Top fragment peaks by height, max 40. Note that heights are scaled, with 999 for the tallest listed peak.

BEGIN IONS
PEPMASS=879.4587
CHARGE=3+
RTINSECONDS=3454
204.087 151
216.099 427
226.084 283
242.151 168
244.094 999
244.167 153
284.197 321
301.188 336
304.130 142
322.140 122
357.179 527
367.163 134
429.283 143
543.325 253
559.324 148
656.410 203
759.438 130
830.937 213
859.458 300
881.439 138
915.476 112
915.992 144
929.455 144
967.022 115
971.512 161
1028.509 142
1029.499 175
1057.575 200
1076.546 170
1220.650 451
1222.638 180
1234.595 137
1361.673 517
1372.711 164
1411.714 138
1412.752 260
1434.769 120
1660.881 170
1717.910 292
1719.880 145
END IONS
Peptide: NEIQGYTIGPETIYC[Carbamidomethyl]QLINK[Carbamidomethyl]PK, uncertain, 60%; NEIQGYTIGPETIYC[Carbamidomethyl]QLINKPK[Carbamidomethyl], outside chance, 10%; another sequence or form, outside chance, 30%
Neutral mass: 2635.354 Da
Ion assignments for the first candidate:
ion	m/z
a2	216.099
b2-18	226.084
int(IQ)	242.151
b2	244.094
y2	244.167
int(GYT-18)	304.130
int(GYT)	322.140
b3	357.179
y3	429.283
y4	543.325
y5	656.410
y13^2	830.937
y14^2	859.458
y15^2	915.992
y8	1057.575
y18^2	1076.546
y9	1220.650
y11	1434.769
y13	1660.881
y14	1717.910

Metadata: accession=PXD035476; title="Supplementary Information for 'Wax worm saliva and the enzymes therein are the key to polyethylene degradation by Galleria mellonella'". Source organism: Galleria mellonella. The sample: material: saliva; time: larva; medium: beeswax. enzyme=trypsin. The mass spectrometer used for acquisition was Q Exactive HF.